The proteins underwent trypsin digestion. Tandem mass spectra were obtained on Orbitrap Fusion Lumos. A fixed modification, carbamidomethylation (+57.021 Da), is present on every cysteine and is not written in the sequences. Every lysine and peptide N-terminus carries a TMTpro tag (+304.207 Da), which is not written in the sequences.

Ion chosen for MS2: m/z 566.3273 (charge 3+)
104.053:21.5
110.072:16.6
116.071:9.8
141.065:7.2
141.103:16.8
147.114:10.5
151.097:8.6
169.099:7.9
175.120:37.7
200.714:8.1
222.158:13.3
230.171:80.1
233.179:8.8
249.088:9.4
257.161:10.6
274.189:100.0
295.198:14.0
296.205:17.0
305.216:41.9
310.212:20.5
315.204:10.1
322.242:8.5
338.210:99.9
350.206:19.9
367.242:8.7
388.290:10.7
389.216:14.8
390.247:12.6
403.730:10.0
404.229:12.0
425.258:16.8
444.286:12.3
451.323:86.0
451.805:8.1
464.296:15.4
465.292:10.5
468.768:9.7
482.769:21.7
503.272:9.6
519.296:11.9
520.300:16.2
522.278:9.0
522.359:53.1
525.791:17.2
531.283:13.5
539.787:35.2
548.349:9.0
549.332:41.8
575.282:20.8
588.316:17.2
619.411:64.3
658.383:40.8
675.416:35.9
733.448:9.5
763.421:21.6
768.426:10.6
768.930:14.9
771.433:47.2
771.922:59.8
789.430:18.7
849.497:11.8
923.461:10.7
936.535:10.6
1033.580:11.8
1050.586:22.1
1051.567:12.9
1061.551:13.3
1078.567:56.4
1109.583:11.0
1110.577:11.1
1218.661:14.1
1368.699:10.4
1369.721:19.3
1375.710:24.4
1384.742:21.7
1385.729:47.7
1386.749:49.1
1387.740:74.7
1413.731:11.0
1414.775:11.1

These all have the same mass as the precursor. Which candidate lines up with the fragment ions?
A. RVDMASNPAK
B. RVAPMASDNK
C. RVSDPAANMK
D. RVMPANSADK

Selected: A, RVDMASNPAK.

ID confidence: 0.99
Assigned peaks:
- 451.32: y1
- 522.36: y2
- 619.41: y3
- 310.21: y3²⁺
- 733.45: y4
- 675.42: b3
- 338.21: b3²⁺
- 403.73: b4²⁺
- 482.77: b6²⁺
- 1078.57: b7
- 539.79: b7²⁺
- 588.32: b8²⁺
- 503.27: y7-NH3²⁺
- 1218.66: y9-H2O
- 658.38: b3-NH3
- 789.43: b4-NH3
- 1061.55: b7-NH3
- 104.05: M immonium
- 305.22: intact tag